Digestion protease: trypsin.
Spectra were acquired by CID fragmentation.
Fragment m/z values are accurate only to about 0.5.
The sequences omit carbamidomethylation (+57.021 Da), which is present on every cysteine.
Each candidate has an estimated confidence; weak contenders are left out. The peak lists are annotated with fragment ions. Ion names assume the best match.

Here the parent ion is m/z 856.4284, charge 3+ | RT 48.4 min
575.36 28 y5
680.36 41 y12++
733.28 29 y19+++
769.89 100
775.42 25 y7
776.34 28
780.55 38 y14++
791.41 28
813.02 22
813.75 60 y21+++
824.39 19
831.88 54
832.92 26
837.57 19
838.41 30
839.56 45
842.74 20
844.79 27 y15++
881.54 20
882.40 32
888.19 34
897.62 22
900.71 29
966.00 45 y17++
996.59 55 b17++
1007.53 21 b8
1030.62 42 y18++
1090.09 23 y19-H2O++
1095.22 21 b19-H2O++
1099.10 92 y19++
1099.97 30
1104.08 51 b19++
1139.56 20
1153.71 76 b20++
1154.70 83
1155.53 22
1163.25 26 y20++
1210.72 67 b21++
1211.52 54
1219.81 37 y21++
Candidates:
  KIQHELEEAEERADIAESQVNK selected as M+1 - 0.90
Modified residues: none
Calculated mass: 2565.2671 Da
Residues the ladder does not order: L6-E7, A9-E10, E11-I15, A16-E17, S18-Q19